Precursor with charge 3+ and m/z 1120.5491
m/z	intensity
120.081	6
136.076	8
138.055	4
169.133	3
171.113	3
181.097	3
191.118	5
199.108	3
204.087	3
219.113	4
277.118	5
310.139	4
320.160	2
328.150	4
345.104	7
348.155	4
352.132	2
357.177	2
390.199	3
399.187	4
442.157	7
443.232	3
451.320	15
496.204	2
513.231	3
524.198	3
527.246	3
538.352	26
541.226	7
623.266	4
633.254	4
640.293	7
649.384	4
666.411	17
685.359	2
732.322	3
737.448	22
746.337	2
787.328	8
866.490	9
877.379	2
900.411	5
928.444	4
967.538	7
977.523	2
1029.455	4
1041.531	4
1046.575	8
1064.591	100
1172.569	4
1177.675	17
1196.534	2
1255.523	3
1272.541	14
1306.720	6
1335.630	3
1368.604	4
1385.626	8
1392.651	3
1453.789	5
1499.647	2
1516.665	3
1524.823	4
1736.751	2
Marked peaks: 451.320 -> y1, 538.352 -> y2, 666.411 -> y3, 737.448 -> y4, 866.490 -> y5, 967.538 -> y6, 1064.591 -> y7, 1177.675 -> y8, 1306.720 -> y9, 1453.789 -> y10, 1524.823 -> y11, 345.104 -> b3, 442.157 -> b4, 541.226 -> b5, 640.293 -> b6, 787.328 -> b7, 900.411 -> b8, 1029.455 -> b9, 1272.541 -> b11, 1385.626 -> b12, 1516.665 -> b13, 1736.751 -> b15, 649.384 -> y3-NH3, 1046.575 -> y7-H2O, 524.198 -> b5-NH3, 623.266 -> b6-NH3, 1255.523 -> b11-NH3, 1368.604 -> b12-NH3, 1499.647 -> b13-NH3, 513.231 -> a5, 171.113 -> internal VA, 181.097 -> internal PT-H2O, 191.118 -> internal AF-CO, 199.108 -> internal PT, 219.113 -> internal AF, 277.118 -> internal FE, 310.139 -> internal PTE-H2O, 320.160 -> internal YGV, 328.150 -> internal PTE, 348.155 -> internal AFE, 352.132 -> internal MYG, 357.177 -> internal LEN, 390.199 -> internal FEL, 399.187 -> internal PTEA, 443.232 -> internal PVVM(ox), 527.246 -> internal PTEAQ, 685.359 -> internal PVVM(ox)LE, 120.081 -> imm F, 136.076 -> imm Y
First choice: DDNPVVM(ox)LENELMYGVAFELPTEAQSK(tmtpro)
Assignment confidence: almost certain
Molecular formula: C141[13C]7H232N32[15N]2O50S2
Calculated monoisotopic mass: 3358.6274 Da
Share of listed intensity explained: 90%
Bonds covered: 22 of 26
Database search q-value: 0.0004
Measured neutral mass: 3358.625 Da
Order not fixed by the main ion series: D1-N3, N10-E11, Y14-G15

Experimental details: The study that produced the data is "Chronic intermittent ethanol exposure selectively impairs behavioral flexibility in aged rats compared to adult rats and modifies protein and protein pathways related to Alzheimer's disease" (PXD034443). The sample was prepared from Rattus norvegicus. Recorded for this sample: material: hippocampus; time: young adult (8 weeks old at start); tmt mix: ethanol gavage and water gavage rats; fraction: 16. Cleavage enzyme: trypsin. The instrument was Q Exactive HF.